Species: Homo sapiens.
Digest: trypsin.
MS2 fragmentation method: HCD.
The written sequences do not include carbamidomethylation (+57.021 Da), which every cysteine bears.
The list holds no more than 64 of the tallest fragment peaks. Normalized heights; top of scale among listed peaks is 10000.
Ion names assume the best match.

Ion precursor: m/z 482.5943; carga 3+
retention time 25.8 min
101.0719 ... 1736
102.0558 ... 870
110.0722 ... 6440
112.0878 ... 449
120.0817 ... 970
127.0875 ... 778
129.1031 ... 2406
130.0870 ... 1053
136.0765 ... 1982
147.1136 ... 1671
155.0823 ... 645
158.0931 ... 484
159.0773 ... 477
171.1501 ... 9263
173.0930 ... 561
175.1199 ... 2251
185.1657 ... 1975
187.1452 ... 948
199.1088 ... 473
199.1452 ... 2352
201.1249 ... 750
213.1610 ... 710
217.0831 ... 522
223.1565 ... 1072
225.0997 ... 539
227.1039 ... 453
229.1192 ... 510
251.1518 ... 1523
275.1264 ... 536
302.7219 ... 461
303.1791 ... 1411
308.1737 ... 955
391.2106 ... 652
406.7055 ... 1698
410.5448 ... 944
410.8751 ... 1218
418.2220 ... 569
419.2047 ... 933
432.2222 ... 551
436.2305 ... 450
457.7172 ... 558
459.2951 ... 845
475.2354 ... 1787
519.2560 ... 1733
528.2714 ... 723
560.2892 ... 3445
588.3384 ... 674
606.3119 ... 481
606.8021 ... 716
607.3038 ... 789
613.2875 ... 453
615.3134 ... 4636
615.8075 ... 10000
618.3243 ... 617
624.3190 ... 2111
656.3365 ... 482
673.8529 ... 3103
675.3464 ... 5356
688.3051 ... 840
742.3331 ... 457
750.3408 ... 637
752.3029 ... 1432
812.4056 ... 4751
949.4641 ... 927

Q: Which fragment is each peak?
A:
y1 175.1199
y3 303.1791
y4 432.2222
y5 519.2560
y6 618.3243
y7 675.3464
y8 812.4056
y8++ 406.7055
y9 949.4641
y9++ 475.2354
y11++ 560.2892
y12++ 624.3190
y13++ 673.8529
b2 199.1452
y1-NH3 158.0931
y12-H2O++ 615.3134
y12-NH3++ 615.8075
a2 171.1501
int SQ(deam) 217.0831
int LH-CO 223.1565
int LH 251.1518
int HH 275.1264
int GLH 308.1737
int QGLH 436.2305
imm. Q 101.0719
imm. H 110.0722
imm. R-NH3 112.0878

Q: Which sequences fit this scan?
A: VVQGLHHGVSQ(deam)AGR, 99%